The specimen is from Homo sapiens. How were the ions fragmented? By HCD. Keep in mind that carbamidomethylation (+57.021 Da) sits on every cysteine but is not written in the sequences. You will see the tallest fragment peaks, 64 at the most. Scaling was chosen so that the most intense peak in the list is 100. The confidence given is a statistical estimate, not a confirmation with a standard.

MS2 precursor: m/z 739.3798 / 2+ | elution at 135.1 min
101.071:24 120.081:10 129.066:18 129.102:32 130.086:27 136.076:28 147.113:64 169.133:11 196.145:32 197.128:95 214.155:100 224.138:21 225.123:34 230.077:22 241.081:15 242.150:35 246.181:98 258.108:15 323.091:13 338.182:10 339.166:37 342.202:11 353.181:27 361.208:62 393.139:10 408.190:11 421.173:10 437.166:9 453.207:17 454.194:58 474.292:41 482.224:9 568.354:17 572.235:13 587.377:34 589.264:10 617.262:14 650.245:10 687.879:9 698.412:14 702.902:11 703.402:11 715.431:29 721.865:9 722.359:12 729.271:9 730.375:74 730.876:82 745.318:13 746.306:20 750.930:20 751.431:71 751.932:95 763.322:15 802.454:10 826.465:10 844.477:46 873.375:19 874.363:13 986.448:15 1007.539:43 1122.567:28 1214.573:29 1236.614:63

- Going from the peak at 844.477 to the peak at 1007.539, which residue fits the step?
  Gap 163.062: tyrosine (Y), residue mass 163.063.

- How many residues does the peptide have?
  Residue count: 12.

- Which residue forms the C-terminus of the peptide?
  K = lysine.

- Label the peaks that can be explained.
  147.113 (y1 +K); 246.181 (y2 +V); 361.208 (y3 +D); 474.292 (y4 +L); 587.377 (y5 +L); 715.431 (y6 +Q); 844.477 (y7 +E); 1007.539 (y8 +Y); 1122.567 (y9 +D); 1236.614 (y10 +N); 242.150 (b2 +QL); 763.322 (b6); 129.102 (y1-H2O); 130.086 (y1-NH3); 698.412 (y6-NH3); 826.465 (y7-H2O); 224.138 (b2-H2O); 225.123 (b2-NH3); 338.182 (b3-H2O); 339.166 (b3-NH3); 453.207 (b4-H2O); 454.194 (b4-NH3); 617.262 (b5-NH3); 745.318 (b6-H2O); 873.375 (b7-H2O); 874.363 (b7-NH3); 986.448 (b8-H2O); 1214.573 (b10-H2O); 101.071 (a1); 214.155 (a2); 730.375 (parent-H2O²⁺); 230.077 (internal ND); 258.108 (internal EQ); 342.202 (internal LLD); 393.139 (internal NDY); 421.173 (internal YEQ); 136.076 (Imm-Y); 730.876 (parent-H2O²⁺ 13C)

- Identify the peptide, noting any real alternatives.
  QLNDYEQLLDVK, 99%

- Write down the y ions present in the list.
  y1, y2, y3, y4, y5, y6, y7, y8, y9 and y10.

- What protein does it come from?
  Lamin-B1 (LMNB1, P20700), residues 356 to 367.

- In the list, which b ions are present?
  b2 and b6.